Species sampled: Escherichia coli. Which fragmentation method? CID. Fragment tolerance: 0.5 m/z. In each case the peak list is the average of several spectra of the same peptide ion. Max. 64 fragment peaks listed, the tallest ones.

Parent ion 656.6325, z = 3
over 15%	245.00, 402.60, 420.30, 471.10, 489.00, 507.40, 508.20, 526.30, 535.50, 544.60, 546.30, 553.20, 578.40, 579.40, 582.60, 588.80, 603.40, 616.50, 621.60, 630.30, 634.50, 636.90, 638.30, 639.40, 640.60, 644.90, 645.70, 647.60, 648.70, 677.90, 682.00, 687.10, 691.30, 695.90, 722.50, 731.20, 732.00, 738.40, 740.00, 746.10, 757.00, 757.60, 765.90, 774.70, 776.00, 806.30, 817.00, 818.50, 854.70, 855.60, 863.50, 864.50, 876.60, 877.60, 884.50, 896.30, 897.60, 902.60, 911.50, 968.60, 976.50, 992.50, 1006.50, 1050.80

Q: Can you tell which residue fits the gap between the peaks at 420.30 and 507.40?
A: The residue matching the gap of 87.10 is serine (S), residue mass 87.03.

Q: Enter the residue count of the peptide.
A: 19 amino acid residues.

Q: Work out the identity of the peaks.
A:
| m/z | ion |
|---|---|
| 420.30 | y3 |
| 489.00 | b10(2+) |
| 507.40 | y4 |
| 508.20 | y4+i |
| 546.30 | y10(2+) or a6 |
| 553.20 | b11(2+) |
| 578.40 | y5 |
| 579.40 | y5+i |
| 639.40 | b13(2+) |
| 687.10 | b14-H2O(2+) |
| 691.30 | y6 |
| 695.90 | b14(2+) |
| 731.20 | b15(2+) |
| 818.50 | b17(2+) |
| 863.50 | y8 |
| 864.50 | y8+i |
| 876.60 | y17(2+) |
| 902.60 | b18-H2O(2+) |
| 911.50 | b18(2+) |
| 976.50 | b10 |
| 992.50 | y9 |

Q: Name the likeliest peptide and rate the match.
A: TDGDKGSTDVEGDLASSWK, very strong

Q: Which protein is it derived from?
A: Probable D,D-dipeptide-binding periplasmic protein DdpA (ddpA, P76128), residues 69 to 87.

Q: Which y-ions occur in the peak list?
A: y3, y4, y5, y6, y8, y9 and y17.